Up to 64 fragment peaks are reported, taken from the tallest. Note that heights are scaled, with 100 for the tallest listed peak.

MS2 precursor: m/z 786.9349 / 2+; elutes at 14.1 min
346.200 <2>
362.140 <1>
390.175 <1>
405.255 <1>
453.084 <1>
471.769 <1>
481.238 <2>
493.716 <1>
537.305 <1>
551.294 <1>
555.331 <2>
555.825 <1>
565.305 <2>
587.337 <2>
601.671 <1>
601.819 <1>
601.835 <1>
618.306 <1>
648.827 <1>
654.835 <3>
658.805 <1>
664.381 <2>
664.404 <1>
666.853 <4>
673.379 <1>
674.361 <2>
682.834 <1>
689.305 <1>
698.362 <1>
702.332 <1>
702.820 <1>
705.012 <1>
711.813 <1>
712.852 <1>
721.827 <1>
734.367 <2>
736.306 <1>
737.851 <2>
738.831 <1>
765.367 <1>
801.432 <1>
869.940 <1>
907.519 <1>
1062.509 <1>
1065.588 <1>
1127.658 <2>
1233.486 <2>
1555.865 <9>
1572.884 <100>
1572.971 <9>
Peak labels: y12++ = 601.819, b5 = 565.305, b7 = 801.432
Proposed peptides:
1. KLEHGVHVVSGTPGR (prob. 90%)
Calculated mass: 1571.8532 Da
Bond coverage: 3 of 14
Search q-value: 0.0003

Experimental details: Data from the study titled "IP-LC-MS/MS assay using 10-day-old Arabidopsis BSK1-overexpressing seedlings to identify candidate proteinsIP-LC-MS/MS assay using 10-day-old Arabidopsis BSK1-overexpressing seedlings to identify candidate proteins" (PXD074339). The origin of the sample is Arabidopsis thaliana. Recorded for this sample: material: seedlings; time: 10 days; extract: anti-GFP immunoprecipitation. The digesting enzyme was trypsin. Peptides were fragmented with CID and the spectra were recorded on timsTOF Pro.